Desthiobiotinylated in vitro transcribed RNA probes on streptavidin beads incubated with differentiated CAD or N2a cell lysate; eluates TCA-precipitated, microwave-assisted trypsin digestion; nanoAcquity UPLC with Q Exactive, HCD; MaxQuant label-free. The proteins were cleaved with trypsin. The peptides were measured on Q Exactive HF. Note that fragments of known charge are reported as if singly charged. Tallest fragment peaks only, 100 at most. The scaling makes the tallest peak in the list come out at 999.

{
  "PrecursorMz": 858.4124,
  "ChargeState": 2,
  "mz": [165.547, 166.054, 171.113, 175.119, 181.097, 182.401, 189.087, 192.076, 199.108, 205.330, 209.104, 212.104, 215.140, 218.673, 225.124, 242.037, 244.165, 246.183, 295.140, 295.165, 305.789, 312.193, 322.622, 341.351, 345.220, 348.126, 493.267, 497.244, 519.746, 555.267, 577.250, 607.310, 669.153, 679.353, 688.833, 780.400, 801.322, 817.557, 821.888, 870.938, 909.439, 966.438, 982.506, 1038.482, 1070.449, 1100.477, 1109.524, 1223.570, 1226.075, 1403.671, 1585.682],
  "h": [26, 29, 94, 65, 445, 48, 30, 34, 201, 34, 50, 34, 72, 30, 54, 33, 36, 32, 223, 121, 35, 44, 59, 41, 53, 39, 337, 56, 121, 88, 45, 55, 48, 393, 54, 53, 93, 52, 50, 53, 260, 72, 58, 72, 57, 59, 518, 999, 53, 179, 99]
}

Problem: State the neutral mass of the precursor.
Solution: Mass (neutral) 1714.810 Da, computed as (m/z − 1.00728) × 2.

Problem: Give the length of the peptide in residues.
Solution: The peptide has 16 residues.

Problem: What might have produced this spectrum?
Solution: AHSVNGITEEANPTIY
How sure: almost certain

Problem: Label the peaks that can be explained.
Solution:
171.113  internal-GI
181.097  internal-PT-H2O
199.108  internal-PT
209.104  b(2)
212.104  internal-NP
215.140  internal-IT
295.165  y(2)
312.193  internal-PTI
493.267  y(4)
519.746  b(10) 2+
555.267  b(11) 2+
607.310  y(5)
679.353  b(7)
780.400  b(8)
909.439  b(9)
1038.482  b(10)
1109.524  b(11)
1223.570  b(12)

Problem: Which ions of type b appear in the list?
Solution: b2, b7, b8, b9, b10, b11 and b12.

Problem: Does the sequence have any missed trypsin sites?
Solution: Missed sites: 0.